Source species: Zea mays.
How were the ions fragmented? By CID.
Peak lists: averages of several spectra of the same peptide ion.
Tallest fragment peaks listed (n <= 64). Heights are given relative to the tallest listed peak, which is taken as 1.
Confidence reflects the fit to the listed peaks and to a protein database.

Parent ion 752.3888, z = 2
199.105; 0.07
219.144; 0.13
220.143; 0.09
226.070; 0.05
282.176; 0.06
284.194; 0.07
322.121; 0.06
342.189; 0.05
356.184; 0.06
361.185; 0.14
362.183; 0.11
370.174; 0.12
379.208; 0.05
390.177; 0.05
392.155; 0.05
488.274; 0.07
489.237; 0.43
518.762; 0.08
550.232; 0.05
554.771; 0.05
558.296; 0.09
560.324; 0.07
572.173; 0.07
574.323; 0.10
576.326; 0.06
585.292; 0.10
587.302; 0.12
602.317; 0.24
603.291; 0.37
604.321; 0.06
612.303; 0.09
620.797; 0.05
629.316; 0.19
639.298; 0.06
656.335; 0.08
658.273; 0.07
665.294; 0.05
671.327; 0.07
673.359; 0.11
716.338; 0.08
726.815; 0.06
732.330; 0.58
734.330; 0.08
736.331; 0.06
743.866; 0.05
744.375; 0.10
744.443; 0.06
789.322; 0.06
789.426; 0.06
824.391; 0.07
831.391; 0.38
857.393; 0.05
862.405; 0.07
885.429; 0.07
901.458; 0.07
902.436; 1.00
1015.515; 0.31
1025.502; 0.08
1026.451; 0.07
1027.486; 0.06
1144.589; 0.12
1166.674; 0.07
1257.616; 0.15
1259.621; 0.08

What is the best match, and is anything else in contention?
1. FVNQIAVENWQR	very strong

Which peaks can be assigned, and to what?
902.44 = y7+ | 732.33 = y5+ | 489.24 = b4+ | 831.39 = y6+ | 603.29 = y4+ | 1015.52 = b9+ | 602.32 = b5+ | 629.32 = y10++ | 1257.62 = y10+ | 361.19 = b3+ | 219.14 = a2+ | 673.36 = b6+ | 574.32 = a5+ | 585.29 = b5-NH3+ | 656.34 = b6-NH3+ | 284.19 = int(IAV) | 885.43 = y7-NH3+ | 901.46 = b8+ | 356.18 = int(NQI) | 743.87 = precursor-NH3++ | 620.80 = y10-NH3++

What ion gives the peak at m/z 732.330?
That peak, m/z 732.330, is y5+: the last 5 residues (ENWQR), charge 1+.